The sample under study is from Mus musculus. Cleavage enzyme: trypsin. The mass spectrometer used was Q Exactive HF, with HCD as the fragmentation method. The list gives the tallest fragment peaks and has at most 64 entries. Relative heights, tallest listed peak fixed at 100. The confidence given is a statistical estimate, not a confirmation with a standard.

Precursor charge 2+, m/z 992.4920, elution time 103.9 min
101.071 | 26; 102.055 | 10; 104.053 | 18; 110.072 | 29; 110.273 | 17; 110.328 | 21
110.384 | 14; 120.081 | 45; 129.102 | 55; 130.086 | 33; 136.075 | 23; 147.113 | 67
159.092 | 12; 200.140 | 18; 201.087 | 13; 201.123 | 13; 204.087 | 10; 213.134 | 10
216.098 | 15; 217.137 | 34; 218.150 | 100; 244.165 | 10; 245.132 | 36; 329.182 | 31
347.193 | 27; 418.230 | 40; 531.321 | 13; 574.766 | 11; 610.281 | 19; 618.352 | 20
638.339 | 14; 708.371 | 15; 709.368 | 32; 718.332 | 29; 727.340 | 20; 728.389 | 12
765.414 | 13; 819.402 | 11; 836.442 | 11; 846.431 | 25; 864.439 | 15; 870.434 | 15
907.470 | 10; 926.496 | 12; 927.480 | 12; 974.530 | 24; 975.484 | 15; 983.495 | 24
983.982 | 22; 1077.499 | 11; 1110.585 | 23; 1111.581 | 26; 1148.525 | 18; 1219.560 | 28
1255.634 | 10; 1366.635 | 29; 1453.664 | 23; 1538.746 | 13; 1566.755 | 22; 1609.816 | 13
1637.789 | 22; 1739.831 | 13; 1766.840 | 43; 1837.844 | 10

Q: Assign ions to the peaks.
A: y1 147.113 | y2 218.150 | y3 347.193 | y4 418.230 | y5 531.321 | y6 618.352 | y7 765.414 | y8 836.442 | y16 1739.831 | y16++ 870.434 | b2 245.132 | b9 1077.499 | b10 1148.525 | b10++ 574.766 | b11 1219.560 | b11++ 610.281 | b12 1366.635 | b13 1453.664 | b13++ 727.340 | b14 1566.755 | b15 1637.789 | b15++ 819.402 | b16 1766.840 | b17 1837.844 | y1-H2O 129.102 | y1-NH3 130.086 | y2-H2O 200.140 | y2-NH3 201.123 | y3-H2O 329.182 | b13-H2O++ 718.332 | a2 217.137 | a14 1538.746 | p-H2O++ 983.495 | p-NH3++ 983.982 | int EA 201.087 | imm. E 102.055 | imm. M 104.053 | imm. F 120.081

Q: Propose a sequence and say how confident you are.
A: MLMGEVMREAAFSLAEAK
Confidence: 99%

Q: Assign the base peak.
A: The ion observed at m/z 218.150 is y2. It represents the last 2 residues (AK), charge 1+.

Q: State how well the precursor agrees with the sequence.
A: Taking 992.4887 as the calculated m/z, the error equals +3.4 ppm.